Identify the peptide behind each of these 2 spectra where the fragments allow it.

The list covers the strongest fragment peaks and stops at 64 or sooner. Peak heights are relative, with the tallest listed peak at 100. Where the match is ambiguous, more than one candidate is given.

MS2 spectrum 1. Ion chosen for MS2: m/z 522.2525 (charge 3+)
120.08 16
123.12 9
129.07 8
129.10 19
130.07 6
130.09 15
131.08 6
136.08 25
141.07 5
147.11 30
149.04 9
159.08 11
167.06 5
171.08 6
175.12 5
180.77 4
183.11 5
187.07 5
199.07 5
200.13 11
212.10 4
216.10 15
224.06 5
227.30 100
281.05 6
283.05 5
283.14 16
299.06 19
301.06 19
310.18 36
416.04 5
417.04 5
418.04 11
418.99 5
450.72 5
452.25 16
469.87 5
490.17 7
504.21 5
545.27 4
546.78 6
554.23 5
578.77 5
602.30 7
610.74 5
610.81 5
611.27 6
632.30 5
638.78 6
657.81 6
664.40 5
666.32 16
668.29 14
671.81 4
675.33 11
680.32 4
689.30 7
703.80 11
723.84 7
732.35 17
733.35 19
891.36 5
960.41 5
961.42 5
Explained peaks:
  147.11 y1 +K
  310.18 y2 +Y
  452.25 y4 +AA
  664.40 y6 +LV
  546.78 y9++ +M[Oxidation]H[Oxidation]Q
  610.81 y10++ +Q
  675.33 y11++ +E
  732.35 y12++ +N
  216.10 b2 +TN
  129.10 y1-H2O
  130.09 y1-NH3
  602.30 y10-NH3++
  666.32 y11-H2O++
  723.84 y12-NH3++
  199.07 b2-NH3
  136.08 Y immonium
Peptide: TNEQM[Oxidation]H[Oxidation]QLVAAYK, 0.75

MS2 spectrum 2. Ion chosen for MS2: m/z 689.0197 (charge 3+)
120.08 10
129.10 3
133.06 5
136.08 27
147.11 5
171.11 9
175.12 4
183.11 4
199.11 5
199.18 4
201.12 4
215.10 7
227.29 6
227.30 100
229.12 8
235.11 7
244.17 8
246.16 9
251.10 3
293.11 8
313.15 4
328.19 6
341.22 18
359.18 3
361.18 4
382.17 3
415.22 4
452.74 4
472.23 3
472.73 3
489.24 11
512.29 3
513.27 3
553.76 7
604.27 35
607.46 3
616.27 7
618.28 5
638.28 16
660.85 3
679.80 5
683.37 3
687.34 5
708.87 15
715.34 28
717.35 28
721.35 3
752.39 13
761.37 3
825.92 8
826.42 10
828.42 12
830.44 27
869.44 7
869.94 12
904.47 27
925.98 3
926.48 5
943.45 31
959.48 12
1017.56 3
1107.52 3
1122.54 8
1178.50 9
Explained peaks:
  175.12 y1 +R
  512.29 y4 +AH[Oxidation]L
  904.47 y8
  452.74 y8++
  1017.56 y9 +L
  708.87 y13++
  752.39 y14++ +S
  825.92 y15++ +F
  869.44 y16++ +S
  925.98 y17++ +L
  215.10 b2 +VD
  328.19 b3 +L
  415.22 b4 +S
  943.45 b9-H2O
  313.15 int(PSQ)
  513.27 int(PSQSL)
  120.08 F immonium
  826.42 y15++ 13C
  869.94 y16++ 13C
  926.48 y17++ 13C
Peptide: VDLSFSPSQSLPASHAH[Oxidation]LR, 0.45; else VDLSFSPSQSLP[Oxidation]ASHAHLR, 0.25

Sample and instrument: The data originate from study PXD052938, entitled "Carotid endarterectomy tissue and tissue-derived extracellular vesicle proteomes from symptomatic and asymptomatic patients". Sample source (organism): Homo sapiens. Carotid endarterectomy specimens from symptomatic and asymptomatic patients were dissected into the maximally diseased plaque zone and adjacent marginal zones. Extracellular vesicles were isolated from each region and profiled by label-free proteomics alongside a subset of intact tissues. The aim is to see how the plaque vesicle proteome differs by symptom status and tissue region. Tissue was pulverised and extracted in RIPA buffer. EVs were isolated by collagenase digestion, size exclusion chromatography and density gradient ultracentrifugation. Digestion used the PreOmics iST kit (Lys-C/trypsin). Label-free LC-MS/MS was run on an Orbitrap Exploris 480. Digestion enzyme: trypsin. Instrument: Orbitrap Exploris 480 (fragmentation by HCD).